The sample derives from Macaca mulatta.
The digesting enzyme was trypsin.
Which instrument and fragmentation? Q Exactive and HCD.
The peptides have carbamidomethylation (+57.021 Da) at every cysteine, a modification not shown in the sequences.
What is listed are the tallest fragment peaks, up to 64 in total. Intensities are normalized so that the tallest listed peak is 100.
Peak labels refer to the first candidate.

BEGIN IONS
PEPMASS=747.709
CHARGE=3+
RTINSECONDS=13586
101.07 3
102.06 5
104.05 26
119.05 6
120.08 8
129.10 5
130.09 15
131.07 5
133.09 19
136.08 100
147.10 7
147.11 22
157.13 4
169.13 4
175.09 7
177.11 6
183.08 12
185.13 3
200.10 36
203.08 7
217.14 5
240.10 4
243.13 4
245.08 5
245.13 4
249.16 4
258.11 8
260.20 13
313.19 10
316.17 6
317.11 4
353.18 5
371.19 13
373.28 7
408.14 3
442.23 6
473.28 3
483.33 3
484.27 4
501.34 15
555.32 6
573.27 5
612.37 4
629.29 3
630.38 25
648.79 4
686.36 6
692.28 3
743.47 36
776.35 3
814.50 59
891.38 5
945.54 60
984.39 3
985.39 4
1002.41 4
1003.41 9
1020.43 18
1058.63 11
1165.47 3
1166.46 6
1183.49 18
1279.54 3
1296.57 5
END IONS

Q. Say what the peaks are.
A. immonium Q = 101.07 | immonium E = 102.06 | immonium M = 104.05 | immonium F = 120.08 | y1-H2O = 129.10 | y1-NH3 = 130.09 | immonium Y = 136.08 | y1 = 147.11 | internal AI-CO = 157.13 | internal MA-CO = 175.09 | b2-NH3 = 183.08 | internal AI = 185.13 | b2 = 200.10 | internal MA = 203.08 | internal IM-CO = 217.14 | internal EQ-H2O = 240.10 | internal IE = 243.13 | internal DE = 245.08 | internal IM = 245.13 | internal EQ = 258.11 | y2 = 260.20 | b3 = 313.19 | internal IMA = 316.17 | internal SND = 317.11 | internal IEQ-H2O = 353.18 | internal IEQ = 371.19 | y3 = 373.28 | internal DEY = 408.14 | internal AIEQ = 442.23 | y8++ = 473.28 | y4-H2O = 483.33 | internal IEQI = 484.27 | y4 = 501.34 | y5-H2O = 612.37 | b6 = 629.29 | y5 = 630.38 | y6 = 743.47 | b7 = 776.35 | y7 = 814.50 | b8 = 891.38 | y8 = 945.54 | b9-H2O = 1002.41 | b9-NH3 = 1003.41 | b9 = 1020.43 | y9 = 1058.63 | b10-H2O = 1165.47 | b10-NH3 = 1166.46 | b10 = 1183.49 | b11-NH3 = 1279.54 | b11 = 1296.57

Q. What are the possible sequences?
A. AQLSNDFDEYIMAIEQIIK (0.99)

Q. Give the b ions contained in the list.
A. b2, b3, b6, b7, b8, b9, b10 and b11.